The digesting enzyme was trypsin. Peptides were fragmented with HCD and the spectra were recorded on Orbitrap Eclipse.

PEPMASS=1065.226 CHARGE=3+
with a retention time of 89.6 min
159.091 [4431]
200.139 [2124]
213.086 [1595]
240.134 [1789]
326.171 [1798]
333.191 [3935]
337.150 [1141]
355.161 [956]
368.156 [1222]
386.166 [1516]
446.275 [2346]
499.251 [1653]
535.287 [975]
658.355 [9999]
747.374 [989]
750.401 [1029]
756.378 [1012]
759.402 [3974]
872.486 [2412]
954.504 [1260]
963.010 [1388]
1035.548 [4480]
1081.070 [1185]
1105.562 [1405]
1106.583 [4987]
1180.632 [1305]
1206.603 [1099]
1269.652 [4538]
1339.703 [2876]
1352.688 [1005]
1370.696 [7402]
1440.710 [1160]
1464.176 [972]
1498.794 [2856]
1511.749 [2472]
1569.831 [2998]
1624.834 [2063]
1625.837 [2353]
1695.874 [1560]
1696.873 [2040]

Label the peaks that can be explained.
y2 +WK	333.19
y3 +L	446.28
y5 +PD	658.36
y6 +T	759.40
y7 +L	872.49
y8 +Y	1035.55
y9 +A	1106.58
y10 +Y	1269.65
y11 +T	1370.70
y12 +K	1498.79
y13 +A	1569.83
b12	1105.56
b13 +T	1206.60
b15 +YA	1440.71
b16 +A	1511.75
b16 2+	756.38
b17 +I	1624.83
b18 +A	1695.87
b20 2+ +KT	963.01
y11-H2O	1352.69
b5-H2O	386.17
b6-H2O	499.25
b16-H2O 2+	747.37
b20-NH3 2+	954.50
internal-AK	200.14
internal-PD	213.09
internal-PDL	326.17
imm. W	159.09
b17 iso1	1625.84
b18 iso1	1696.87

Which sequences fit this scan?
GSTGTLGNFAKATYAAIAKTYAYLTPDLWK [secure, 99%]

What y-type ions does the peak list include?
y2, y3, y5, y6, y7, y8, y9, y10, y11, y12 and y13.